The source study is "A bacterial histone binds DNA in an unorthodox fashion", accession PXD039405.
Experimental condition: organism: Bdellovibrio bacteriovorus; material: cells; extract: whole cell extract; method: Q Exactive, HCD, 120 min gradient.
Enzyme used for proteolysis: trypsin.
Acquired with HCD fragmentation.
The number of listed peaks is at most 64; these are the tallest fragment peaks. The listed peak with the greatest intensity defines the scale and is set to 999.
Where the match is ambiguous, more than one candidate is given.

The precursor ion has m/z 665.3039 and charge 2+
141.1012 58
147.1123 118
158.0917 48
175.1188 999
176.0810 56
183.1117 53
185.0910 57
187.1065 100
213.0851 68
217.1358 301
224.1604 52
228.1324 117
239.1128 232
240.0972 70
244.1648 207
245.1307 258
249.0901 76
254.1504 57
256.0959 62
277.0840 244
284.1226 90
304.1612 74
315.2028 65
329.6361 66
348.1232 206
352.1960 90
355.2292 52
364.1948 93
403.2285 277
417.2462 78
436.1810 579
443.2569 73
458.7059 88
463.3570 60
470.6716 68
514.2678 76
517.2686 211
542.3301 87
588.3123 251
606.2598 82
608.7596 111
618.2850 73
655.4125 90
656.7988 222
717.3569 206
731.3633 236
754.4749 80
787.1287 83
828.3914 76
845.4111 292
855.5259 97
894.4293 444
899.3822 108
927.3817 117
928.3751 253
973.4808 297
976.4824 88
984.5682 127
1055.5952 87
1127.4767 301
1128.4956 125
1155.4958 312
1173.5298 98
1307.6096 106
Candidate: LNADYAQEVER with a sodium ion in place of a proton (+21.982 Da); the site is not settled [fairly confident]
Species: Bdellovibrio bacteriovorus
Peaks accounted for:
175.1188,y1
436.1810,b4
894.4293,y7
1155.4958,b10
403.2285,y3
731.3633,y6
656.7988,p-NH3^2+
228.1324,b2
927.3817,b8
608.7596,y10^2+
899.3822,a8
514.2678,y4-H2O
304.1612,y2
158.0917,y1-NH3